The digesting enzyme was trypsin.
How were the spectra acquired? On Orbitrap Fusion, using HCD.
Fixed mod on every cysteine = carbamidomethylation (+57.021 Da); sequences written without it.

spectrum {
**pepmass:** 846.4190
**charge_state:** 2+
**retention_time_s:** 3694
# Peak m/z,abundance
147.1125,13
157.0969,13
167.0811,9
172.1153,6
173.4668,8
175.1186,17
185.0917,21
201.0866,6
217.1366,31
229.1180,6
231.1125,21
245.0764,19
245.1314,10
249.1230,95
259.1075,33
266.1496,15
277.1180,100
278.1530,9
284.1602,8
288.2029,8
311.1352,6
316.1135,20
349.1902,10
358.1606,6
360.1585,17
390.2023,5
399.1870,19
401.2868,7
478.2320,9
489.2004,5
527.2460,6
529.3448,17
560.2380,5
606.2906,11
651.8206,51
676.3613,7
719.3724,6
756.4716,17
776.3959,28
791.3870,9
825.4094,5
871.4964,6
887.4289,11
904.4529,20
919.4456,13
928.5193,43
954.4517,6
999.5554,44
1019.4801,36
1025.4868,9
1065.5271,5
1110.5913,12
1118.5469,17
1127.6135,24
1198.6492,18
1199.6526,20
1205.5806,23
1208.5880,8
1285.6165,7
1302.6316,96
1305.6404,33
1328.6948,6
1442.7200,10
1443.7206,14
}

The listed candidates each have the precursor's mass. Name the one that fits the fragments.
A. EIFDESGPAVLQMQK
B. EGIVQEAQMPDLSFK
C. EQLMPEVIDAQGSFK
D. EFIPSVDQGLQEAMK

It is D, EFIPSVDQGLQEAMK. The counts of b and y ions that match are 4 for A, 1 for B, 1 for C and 15 for D.

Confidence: almost certain
Explained peaks:
147.1125 y_1
157.0969 internal-PS-CO
167.0811 internal-PS-H2O
185.0917 internal-PS
201.0866 internal-EA
249.1230 a_2
259.1075 b_2-H2O
266.1496 internal-PSV-H2O
277.1180 b_2
278.1530 y_2
284.1602 internal-PSV
349.1902 y_3
390.2023 b_3
399.1870 internal-PSVD
478.2320 y_4
527.2460 internal-PSVDQ
606.2906 y_5
651.8206 y_12^2
719.3724 y_6
776.3959 y_7
887.4289 y_8-NH3
904.4529 y_8
1019.4801 y_9
1118.5469 y_10
1205.5806 y_11
1285.6165 y_12-NH3
1302.6316 y_12